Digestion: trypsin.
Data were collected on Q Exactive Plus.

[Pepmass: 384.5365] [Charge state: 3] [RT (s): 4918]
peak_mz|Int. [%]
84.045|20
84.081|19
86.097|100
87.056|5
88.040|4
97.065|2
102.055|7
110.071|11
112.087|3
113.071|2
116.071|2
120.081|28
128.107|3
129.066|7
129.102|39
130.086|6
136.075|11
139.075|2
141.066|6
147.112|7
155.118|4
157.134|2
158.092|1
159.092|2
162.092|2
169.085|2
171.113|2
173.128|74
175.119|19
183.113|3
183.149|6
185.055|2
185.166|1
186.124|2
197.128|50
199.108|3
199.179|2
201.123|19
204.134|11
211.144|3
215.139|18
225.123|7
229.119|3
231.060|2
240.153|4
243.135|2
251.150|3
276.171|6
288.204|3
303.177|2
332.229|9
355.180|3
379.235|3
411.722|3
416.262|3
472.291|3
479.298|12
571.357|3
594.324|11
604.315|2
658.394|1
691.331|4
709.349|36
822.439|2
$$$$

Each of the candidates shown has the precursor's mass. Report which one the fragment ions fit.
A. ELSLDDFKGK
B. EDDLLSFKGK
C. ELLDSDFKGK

Option A: ELSLDDFKGK. Count of matched b and y ions: 11 for A, 5 for B and 7 for C.

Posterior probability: 99%
Interpreted peaks: imm(L/I) = 86.097 | int(LS-CO) = 173.128 | y1-H2O = 129.102 | y6 = 709.349 | imm(F) = 120.081 | imm(E-H2O) = 84.045 | imm(K-NH3) = 84.081 | int(LS) = 201.123 | a2 = 215.139 | y4 = 479.298 | y5 = 594.324 | y2 = 204.134 | y3 = 332.229 | a1 = 102.055 | y1 = 147.112 | b2-H2O = 225.123 | y1-NH3 = 130.086 | int(FK) = 276.171 | imm(D) = 88.040 | y4^2+ = 240.153 | y7^2+ = 411.722 | int(LD) = 229.119 | y6^2+ = 355.180 | int(LS-H2O) = 183.113 | b2 = 243.135 | y2-H2O = 186.124 | y7 = 822.439 | int(DD) = 231.060